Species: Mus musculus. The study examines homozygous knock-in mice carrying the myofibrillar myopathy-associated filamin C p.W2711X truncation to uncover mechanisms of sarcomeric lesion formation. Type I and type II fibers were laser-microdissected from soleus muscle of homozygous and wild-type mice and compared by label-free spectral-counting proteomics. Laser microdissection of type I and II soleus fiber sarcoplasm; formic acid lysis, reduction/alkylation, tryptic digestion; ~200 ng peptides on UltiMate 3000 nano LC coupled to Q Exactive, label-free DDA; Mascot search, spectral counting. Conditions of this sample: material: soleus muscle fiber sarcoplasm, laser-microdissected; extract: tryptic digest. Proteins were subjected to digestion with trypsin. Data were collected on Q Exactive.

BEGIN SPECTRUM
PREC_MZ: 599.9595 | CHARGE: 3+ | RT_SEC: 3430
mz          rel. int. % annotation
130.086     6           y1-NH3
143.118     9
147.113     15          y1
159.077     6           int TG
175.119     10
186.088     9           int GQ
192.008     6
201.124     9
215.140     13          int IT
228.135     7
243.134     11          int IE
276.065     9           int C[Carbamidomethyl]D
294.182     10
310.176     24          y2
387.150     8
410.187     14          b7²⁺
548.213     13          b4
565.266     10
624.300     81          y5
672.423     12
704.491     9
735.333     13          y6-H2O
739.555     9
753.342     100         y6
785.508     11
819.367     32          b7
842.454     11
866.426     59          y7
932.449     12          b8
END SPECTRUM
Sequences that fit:
- [Carbamidomethyl]-SKC[Carbamidomethyl]DITGLIEGQEYK | more likely than not